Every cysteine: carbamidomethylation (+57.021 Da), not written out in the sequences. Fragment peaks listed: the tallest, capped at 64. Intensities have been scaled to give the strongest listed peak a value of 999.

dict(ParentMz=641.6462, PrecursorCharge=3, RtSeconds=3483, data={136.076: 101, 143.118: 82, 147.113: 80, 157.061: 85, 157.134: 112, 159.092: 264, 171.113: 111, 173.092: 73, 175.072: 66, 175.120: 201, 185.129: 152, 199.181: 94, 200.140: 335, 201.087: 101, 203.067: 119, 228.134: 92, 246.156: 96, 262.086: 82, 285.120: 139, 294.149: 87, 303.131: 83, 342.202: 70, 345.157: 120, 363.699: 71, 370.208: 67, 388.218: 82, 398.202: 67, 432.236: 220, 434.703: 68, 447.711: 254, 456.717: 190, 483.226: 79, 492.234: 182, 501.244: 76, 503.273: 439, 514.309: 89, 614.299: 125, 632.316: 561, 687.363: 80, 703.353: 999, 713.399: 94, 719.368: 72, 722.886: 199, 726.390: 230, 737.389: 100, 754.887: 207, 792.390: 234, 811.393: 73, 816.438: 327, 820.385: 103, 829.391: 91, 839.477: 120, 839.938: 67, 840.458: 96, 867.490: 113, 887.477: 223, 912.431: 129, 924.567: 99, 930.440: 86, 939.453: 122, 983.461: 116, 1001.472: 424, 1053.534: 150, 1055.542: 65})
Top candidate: SDSCSDFTAILPDKPNR
Certainty: probable
Formula: C80H127N23O30S | Precursor error: +17.0 ppm | Bond coverage: 6 of 16 | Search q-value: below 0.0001 | From protein: Regulator of G-protein signaling 8 (Rgs8, Q8BXT1) | Organism: Mus musculus | Precursor neutral mass: 1921.917 Da
What each peak is: {"726.390": "y6", "175.120": "y1", "839.477": "y7", "203.067": "b2", "737.389": "y13(2+)", "514.309": "y4", "363.699": "y6(2+)", "175.072": "a2"}

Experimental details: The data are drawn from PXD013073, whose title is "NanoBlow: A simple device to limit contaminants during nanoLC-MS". In terms of species, the sample is from Mus musculus. The study tests a simple gas-curtain device (NanoBlow) that keeps contaminant ions out of the mass spectrometer inlet during nanoLC-MS. A mouse brain tryptic digest was injected repeatedly at two peptide loads to follow contaminant build-up and peptide identifications over many injections. Recorded for this sample: material: brain tryptic digest; dose: 100 ng peptide injected. The digesting enzyme was trypsin. The mass spectrometer used was Q Exactive, with HCD as the fragmentation method.